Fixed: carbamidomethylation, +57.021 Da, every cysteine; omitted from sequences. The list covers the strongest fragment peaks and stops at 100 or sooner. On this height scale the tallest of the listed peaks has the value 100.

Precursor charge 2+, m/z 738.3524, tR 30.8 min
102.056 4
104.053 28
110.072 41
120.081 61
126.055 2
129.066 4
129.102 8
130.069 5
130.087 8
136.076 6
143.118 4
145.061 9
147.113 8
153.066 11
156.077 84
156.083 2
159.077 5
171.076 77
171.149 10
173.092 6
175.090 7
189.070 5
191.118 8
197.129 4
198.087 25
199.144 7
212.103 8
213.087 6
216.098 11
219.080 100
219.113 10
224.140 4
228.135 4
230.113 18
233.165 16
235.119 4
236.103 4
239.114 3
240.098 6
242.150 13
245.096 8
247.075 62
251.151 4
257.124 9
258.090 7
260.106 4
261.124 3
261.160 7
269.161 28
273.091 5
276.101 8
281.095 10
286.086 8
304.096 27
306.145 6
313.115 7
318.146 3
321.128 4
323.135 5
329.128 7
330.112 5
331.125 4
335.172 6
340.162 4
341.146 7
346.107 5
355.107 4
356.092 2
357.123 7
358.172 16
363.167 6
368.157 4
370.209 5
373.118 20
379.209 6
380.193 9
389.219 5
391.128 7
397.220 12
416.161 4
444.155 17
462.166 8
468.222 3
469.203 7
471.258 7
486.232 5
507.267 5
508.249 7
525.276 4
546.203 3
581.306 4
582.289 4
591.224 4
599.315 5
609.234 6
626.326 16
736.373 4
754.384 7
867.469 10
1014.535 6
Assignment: DMGSAFIQTQQLH
Confidence in the match: 0.99
Modified residues: none
Calculated monoisotopic mass: 1474.6875 Da
Mass error: +1.9 ppm
Annotation: y1 at 156.08, y2 at 269.16, y3 at 397.22, y4 at 525.28, y5 at 626.33, y6 at 754.38, y7 at 867.47, y8 at 1014.54, b2 at 247.08, b3 at 304.10, b4 at 391.13, b5 at 462.17, b6 at 609.23, y2-18 at 251.15, y3-18 at 379.21, y3-17 at 380.19, y4-18 at 507.27, y4-17 at 508.25, y6-18 at 736.37, b3-18 at 286.09, b4-18 at 373.12, b5-18 at 444.16, b6-18 at 591.22, a2 at 219.08, a3 at 276.10, int. GS at 145.06, int. SA at 159.08, int. MG at 189.07, int. AF-28 at 191.12, int. GSA-18 at 198.09, int. QT-18 at 212.10, int. GSA at 216.10, int. AF at 219.11, int. QT at 230.11, int. FI-28 at 233.17, int. IQ at 242.15, int. QQ at 257.12, int. FI at 261.16, int. SAF at 306.15, int. QTQ-18 at 340.16, int. QTQ at 358.17, int. GSAF at 363.17, int. QQL at 370.21, int. FIQ at 389.22, int. IQTQ at 471.26, int. QTQQ at 486.23, imm(M) at 104.05, imm(H) at 110.07, imm(F) at 120.08

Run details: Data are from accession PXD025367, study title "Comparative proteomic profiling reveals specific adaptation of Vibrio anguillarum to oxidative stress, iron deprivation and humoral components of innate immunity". Sample details: organism: Vibrio anguillarum. Protease: trypsin. The measurements used Q Exactive as the mass spectrometer and HCD for fragmentation.